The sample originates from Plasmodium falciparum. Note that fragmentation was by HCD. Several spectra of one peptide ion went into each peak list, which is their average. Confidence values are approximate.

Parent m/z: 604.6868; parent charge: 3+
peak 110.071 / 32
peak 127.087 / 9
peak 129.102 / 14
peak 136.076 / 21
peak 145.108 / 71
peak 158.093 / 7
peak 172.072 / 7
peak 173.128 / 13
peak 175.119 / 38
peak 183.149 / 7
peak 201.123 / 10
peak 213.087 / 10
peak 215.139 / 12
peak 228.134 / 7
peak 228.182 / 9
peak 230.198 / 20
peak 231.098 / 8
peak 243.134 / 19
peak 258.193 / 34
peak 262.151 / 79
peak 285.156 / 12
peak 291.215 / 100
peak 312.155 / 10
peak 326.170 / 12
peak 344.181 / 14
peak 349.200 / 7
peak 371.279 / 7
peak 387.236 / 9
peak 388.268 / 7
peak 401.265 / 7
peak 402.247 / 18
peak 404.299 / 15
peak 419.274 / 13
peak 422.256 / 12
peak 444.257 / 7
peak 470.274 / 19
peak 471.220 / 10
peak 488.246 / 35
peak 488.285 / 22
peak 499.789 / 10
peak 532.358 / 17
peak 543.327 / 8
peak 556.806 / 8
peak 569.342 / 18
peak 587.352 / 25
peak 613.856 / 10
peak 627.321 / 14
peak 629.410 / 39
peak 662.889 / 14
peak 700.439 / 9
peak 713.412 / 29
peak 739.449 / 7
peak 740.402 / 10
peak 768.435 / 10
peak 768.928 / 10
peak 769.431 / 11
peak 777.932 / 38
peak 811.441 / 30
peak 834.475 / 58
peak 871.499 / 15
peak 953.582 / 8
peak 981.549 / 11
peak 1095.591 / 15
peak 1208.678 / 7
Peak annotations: y1 +R (175.119); y2 +S (262.151); y4 +PE (488.246); y9^2 (499.789); y10^2 +N (556.806); y13^2 +TVL (713.412); y14^2 +E (777.932); b1 +(itraq4)-L (258.193); b2 +E (387.236); b3 +T (488.285); b4 +V (587.352); b5 +L (700.439); b7 +NG (871.499); y1-17 (158.093); y4-17 (471.220); y5-17 (627.321); y6-17 (740.402); y7-17 (811.441); y9-17 (981.549); y10-17 (1095.591); y11-17 (1208.678); y14-18^2 (768.928); b3-18 (470.274); b4-18 (569.342); a1 (230.198); internal-NG (172.072); internal-TV-28 (173.128); internal-TV (201.123); internal-ET-18 (213.087); internal-LN (228.134); internal-ET (231.098); internal-LNG (285.156); cleaved tag (145.108); y14-18^2 isotope (769.431)
Candidate: (itraq4)-LETVLNGIAIRPESR
How sure: 0.99
PTMs: an iTRAQ 4-plex tag on the N-terminus; Chemical formula: C76[13C]3H138N23[15N]O24; Matched intensity: 56%; Bonds covered: 10 of 14